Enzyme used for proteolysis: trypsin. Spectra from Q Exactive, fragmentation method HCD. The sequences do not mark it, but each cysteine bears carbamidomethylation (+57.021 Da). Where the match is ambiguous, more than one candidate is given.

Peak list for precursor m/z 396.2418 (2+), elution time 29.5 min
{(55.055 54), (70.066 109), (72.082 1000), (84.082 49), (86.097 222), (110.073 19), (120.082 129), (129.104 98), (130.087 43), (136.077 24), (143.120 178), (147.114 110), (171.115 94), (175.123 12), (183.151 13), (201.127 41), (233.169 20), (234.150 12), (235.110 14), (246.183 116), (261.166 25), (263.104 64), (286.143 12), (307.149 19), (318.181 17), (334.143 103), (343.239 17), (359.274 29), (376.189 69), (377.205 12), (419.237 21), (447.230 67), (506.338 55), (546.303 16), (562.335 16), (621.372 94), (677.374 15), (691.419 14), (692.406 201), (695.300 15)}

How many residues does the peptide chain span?
7 residues long.

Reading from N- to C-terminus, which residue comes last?
Lysine (K).

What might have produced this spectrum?
IGDFLVK [highly likely, 85%]; none of these [less likely, 15%]

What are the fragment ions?
imm V (72.082) | imm K-NH3 (84.082) | imm L/I (86.097) | imm F (120.082) | y1-H2O (129.104) | y1-NH3 (130.087) | a2 (143.120) | y1 (147.114) | b2 (171.115) | DF-CO internal (235.110) | y2 (246.183) | DF internal (263.104) | b3 (286.143) | y3 (359.274) | DFL internal (376.189) | y4 (506.338) | b5 (546.303) | y5 (621.372)

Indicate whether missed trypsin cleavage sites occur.
No missed sites.

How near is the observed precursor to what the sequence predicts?
Compared with the calculated m/z (396.2367), the error amounts to +12.8 ppm.

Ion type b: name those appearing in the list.
b2, b3 and b5.